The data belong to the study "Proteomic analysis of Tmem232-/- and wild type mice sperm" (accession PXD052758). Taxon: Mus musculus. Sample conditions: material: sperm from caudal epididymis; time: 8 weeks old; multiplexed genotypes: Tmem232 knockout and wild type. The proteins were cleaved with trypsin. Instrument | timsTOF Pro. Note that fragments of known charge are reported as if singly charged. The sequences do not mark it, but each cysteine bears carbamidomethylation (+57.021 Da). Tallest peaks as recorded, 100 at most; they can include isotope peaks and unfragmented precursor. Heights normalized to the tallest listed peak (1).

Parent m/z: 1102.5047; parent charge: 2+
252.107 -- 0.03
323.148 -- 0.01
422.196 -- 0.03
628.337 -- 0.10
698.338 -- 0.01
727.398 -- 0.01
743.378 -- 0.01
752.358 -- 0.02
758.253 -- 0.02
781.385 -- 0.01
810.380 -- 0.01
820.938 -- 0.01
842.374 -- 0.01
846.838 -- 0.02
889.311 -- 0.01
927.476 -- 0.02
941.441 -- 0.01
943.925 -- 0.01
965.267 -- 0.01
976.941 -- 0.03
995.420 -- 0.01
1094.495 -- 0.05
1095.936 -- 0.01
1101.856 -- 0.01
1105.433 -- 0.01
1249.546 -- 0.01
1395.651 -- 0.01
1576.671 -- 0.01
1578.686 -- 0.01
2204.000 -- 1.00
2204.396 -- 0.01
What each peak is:
| m/z | ion |
|---|---|
| 628.337 | y5 |
| 927.476 | y8 |
| 1395.651 | y12 |
| 842.374 | y14 2+ |
| 941.441 | y16 2+ |
| 976.941 | y17 2+ |
| 252.107 | b2 |
| 323.148 | b3 |
| 1576.671 | b14 |
| 2204.000 | precursor |
Suggested sequence: NHAVVCQGCHNAIDPEVQR
Match probability: 0.60
Competing matches: something unlisted (prob. 0.40)
Neutral mass: 2202.995 Da